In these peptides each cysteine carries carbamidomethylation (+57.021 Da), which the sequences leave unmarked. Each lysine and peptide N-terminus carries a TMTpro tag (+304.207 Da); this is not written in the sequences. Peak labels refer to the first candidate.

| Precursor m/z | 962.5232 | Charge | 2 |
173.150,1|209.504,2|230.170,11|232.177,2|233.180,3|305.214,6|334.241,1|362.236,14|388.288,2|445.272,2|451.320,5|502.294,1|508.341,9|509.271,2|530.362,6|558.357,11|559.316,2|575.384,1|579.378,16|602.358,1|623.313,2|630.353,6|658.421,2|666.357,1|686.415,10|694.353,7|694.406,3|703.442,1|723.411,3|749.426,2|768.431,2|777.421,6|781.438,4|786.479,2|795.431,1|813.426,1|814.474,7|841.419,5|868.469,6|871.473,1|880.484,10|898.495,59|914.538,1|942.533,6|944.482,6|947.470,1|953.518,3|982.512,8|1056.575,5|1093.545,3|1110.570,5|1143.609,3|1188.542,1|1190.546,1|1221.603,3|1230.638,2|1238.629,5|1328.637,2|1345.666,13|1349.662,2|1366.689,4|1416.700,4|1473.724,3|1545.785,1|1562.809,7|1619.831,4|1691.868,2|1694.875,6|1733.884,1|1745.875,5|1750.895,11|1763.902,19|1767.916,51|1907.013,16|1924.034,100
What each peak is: 305.21: tag ion; 334.24: a1+; 362.24: b1+; 451.32: y1+; 508.34: y2+; 530.36: a3+; 558.36: b3+; 579.38: y3+; 658.42: a4+; 686.42: b4+; 694.41: y4+; 781.44: y5+; 786.48: a5+; 814.47: b5+; 868.47: y6+; 914.54: a6+; 942.53: b6+; 953.52: precursor-H2O++; 982.51: y7+; 1056.58: b7+; 1093.55: y8-NH3+; 1110.57: y8+; 1143.61: b8+; 1221.60: y9-NH3+; 1230.64: b9+; 1238.63: y9+; 1328.64: b10-NH3+; 1345.67: b10+; 1349.66: y10-NH3+; 1366.69: y10+; 1416.70: b11+; 1473.72: b12+; 1545.79: y12-NH3+; 1562.81: y12+; 1924.03: precursor+
Assignment: GPVQQQNSSDAGK (high, 99%)
Elemental formula: C68[13C]14H136N20[15N]4O28
Calculated mass: 1923.0307 Da
Intensity explained: 52%
Cleavages seen: 11 of 12
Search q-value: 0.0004

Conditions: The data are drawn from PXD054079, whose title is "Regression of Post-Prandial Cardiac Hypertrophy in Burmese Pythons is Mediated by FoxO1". The specimen is from Python bivittatus. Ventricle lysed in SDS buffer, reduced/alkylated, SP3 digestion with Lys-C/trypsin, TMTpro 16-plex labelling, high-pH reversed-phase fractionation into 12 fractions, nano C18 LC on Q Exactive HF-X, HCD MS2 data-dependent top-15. Cleaved with trypsin. The experiment used Q Exactive HF-X as its mass spectrometer. Peaks come from MaxQuant's processed lists, in which most multiply charged fragments are given as 1+.